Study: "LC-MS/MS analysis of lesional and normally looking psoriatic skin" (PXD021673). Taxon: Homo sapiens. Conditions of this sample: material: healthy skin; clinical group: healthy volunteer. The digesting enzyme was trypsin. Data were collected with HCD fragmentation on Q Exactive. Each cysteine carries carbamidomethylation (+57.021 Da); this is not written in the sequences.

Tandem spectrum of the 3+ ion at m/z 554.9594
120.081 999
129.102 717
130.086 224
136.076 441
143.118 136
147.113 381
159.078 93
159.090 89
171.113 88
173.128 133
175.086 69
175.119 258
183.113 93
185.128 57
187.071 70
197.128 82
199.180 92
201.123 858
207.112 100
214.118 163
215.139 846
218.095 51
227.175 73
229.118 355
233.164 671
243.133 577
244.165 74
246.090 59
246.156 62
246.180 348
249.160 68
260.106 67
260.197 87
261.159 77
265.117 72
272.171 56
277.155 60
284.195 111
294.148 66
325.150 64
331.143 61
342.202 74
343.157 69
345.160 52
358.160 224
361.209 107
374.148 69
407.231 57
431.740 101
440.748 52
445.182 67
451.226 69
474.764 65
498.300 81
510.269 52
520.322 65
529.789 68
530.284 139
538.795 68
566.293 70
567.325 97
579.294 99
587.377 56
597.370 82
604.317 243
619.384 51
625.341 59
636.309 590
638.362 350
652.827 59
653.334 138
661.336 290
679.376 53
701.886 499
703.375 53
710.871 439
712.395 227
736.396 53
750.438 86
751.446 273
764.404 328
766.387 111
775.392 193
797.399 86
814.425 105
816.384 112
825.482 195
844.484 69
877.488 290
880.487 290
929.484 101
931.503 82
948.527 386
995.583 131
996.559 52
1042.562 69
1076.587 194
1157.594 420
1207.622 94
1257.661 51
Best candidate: LEVNMQALKGQFER
Chance of being right: 99%
Modifications: none
Share of listed intensity explained: 38%
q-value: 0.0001
Neutral mass: 1661.856 Da
Residues the ladder does not order: F12-E13
Assignments: 120.081 imm(F), 215.139 a2+, 636.309 y5+, 243.133 b2+, 710.871 y12++, 948.527 y8+, 764.404 y6+, 877.488 y7+, 661.336 y11++, 175.119 y1+, 604.317 y10++, 1076.587 y9+, 775.392 y13++, 530.284 y9-NH3++, 766.387 y13-H2O++, 579.294 y4+, 1207.622 y10+, 931.503 y8-NH3+, 342.202 b3+, 374.148 int. NMQ, 451.226 y3+, 529.789 y9-H2O++, 538.795 y9++, 445.182 int. NMQA, 474.764 y8++, 331.143 int. MQA, 652.827 y11-NH3++, 345.160 int. VNM